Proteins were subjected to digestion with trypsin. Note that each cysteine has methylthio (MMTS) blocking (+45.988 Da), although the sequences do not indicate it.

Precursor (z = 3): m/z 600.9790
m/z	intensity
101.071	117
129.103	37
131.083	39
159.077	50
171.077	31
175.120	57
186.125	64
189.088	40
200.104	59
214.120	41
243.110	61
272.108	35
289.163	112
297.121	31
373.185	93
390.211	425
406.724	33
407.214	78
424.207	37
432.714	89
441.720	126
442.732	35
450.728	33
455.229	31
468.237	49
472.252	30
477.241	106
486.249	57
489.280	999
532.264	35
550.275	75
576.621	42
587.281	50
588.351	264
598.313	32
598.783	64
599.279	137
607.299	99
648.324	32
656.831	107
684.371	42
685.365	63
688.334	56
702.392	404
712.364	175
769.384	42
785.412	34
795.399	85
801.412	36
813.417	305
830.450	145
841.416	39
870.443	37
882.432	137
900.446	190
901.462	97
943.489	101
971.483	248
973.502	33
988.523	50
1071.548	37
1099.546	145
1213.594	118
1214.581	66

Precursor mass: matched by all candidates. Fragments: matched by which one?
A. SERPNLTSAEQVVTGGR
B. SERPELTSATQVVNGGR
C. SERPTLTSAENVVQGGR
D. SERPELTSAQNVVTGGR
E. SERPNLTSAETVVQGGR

(D)

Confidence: very high
Matched peaks:
175.120: y1
289.163: y3
390.211: y4
489.280: y5
588.351: y6
702.392: y7
830.450: y8
988.523: y10
373.185: b3
599.279: b5
712.364: b6
813.417: b7
407.214: b7^2
900.446: b8
450.728: b8^2
971.483: b9
486.249: b9^2
1099.546: b10
550.275: b10^2
1213.594: b11
607.299: b11^2
656.831: b12^2
785.412: b15^2
472.252: y5-17
684.371: y7-18
685.365: y7-17
406.724: y8-18^2
442.732: y9-17^2
1071.548: y11-18
795.399: b7-18
882.432: b8-18
441.720: b8-18^2
477.241: b9-18^2
598.783: b11-17^2
648.324: b12-17^2
189.088: a2
943.489: a9
131.083: int SA-28
159.077: int SA
186.125: int NV-28
200.104: int AQ
214.120: int NV
243.110: int QN
101.071: Imm-Q